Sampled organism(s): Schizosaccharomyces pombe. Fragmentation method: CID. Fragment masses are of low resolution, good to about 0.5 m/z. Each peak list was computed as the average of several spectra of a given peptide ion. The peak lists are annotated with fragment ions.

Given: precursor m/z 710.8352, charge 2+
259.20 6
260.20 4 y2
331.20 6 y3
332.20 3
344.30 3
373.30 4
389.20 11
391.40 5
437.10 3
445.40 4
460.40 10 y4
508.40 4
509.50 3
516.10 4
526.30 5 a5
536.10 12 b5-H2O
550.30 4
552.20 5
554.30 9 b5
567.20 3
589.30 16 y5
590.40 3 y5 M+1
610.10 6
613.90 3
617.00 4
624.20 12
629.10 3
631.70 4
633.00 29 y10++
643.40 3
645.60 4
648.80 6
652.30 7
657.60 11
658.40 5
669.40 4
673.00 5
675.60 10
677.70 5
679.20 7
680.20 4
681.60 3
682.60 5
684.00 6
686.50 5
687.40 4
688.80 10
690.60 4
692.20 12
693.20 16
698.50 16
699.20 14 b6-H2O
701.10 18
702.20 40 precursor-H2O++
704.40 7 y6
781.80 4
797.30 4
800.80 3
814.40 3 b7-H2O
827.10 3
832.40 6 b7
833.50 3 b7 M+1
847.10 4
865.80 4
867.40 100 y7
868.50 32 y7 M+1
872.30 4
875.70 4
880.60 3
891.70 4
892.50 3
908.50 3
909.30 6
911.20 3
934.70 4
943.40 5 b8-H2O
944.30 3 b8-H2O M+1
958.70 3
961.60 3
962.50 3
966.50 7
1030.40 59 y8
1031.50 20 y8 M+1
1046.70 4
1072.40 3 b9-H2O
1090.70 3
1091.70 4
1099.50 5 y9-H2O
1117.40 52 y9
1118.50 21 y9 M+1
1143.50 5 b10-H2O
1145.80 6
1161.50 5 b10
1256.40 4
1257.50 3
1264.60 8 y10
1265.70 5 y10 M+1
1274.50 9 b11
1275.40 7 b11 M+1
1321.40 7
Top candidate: VGFSYYDEEALK (high)
Elemental formula: C66H93N13O22 | Monoisotopic mass: 1419.6558 Da | Backbone bonds with an ion: 10 of 11 | Order not shown by the fragments: V1-G2